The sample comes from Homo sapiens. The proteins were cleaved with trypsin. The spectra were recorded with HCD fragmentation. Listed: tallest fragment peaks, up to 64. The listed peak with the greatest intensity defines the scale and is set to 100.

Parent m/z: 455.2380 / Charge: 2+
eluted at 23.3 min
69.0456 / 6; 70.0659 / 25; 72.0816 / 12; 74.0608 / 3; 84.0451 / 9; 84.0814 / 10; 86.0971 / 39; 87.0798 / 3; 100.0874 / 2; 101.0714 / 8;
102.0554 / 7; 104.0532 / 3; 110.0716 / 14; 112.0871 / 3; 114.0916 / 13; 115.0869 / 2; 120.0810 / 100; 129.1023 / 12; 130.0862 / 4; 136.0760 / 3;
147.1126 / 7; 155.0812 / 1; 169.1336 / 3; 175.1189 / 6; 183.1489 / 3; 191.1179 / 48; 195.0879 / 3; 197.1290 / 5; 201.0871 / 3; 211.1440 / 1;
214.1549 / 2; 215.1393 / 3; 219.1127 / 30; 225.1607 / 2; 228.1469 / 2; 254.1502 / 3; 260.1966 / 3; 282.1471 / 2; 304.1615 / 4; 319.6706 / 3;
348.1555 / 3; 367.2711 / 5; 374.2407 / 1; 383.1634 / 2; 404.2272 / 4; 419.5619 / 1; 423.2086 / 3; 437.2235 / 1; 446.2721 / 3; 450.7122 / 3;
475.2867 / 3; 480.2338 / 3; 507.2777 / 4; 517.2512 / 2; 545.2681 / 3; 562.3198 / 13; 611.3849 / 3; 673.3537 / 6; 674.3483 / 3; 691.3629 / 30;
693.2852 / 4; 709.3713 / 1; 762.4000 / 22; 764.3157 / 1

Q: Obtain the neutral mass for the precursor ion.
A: 908.461 Da, i.e. (m/z − 1.00728) × 2.

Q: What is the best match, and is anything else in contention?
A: FAQ(deam)STNLK
Confidence: 99%

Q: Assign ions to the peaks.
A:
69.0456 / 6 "unknown"; 70.0659 / 25 "unknown"; 72.0816 / 12 "unknown"; 74.0608 / 3 "immonium T"; 84.0451 / 9 "unknown"; 84.0814 / 10 "immonium K-NH3"; 86.0971 / 39 "immonium L/I"; 87.0798 / 3 "unknown"; 100.0874 / 2 "unknown"; 101.0714 / 8 "unknown";
102.0554 / 7 "unknown"; 104.0532 / 3 "unknown"; 110.0716 / 14 "unknown"; 112.0871 / 3 "unknown"; 114.0916 / 13 "unknown"; 115.0869 / 2 "unknown"; 120.0810 / 100 "immonium F"; 129.1023 / 12 "y1-H2O+"; 130.0862 / 4 "y1-NH3+"; 136.0760 / 3 "unknown";
147.1126 / 7 "y1+"; 155.0812 / 1 "unknown"; 169.1336 / 3 "unknown"; 175.1189 / 6 "unknown"; 183.1489 / 3 "unknown"; 191.1179 / 48 "a2+"; 195.0879 / 3 "unknown"; 197.1290 / 5 "unknown"; 201.0871 / 3 "int. AQ(deam)"; 211.1440 / 1 "unknown";
214.1549 / 2 "unknown"; 215.1393 / 3 "unknown"; 219.1127 / 30 "b2+"; 225.1607 / 2 "unknown"; 228.1469 / 2 "unknown"; 254.1502 / 3 "unknown"; 260.1966 / 3 "y2+"; 282.1471 / 2 "unknown"; 304.1615 / 4 "unknown"; 319.6706 / 3 "unknown";
348.1555 / 3 "b3+"; 367.2711 / 5 "unknown"; 374.2407 / 1 "y3+"; 383.1634 / 2 "unknown"; 404.2272 / 4 "unknown"; 419.5619 / 1 "unknown"; 423.2086 / 3 "unknown"; 437.2235 / 1 "unknown"; 446.2721 / 3 "unknown"; 450.7122 / 3 "unknown";
475.2867 / 3 "y4+"; 480.2338 / 3 "unknown"; 507.2777 / 4 "unknown"; 517.2512 / 2 "unknown"; 545.2681 / 3 "unknown"; 562.3198 / 13 "y5+"; 611.3849 / 3 "unknown"; 673.3537 / 6 "y6-H2O+"; 674.3483 / 3 "unknown"; 691.3629 / 30 "y6+";
693.2852 / 4 "unknown"; 709.3713 / 1 "unknown"; 762.4000 / 22 "y7+"; 764.3157 / 1 "unknown"

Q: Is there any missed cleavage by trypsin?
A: Missed cleavages: none.

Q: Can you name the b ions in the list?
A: b2 and b3.

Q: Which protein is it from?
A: Transcriptional repressor protein YY1 (YY1, P25490), residues 394 to 401 (other genes whose proteins hold it: 1).

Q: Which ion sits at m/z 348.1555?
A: m/z 348.1555 is labelled b3+, which refers to the first 3 residues (FAQ), charge 1+.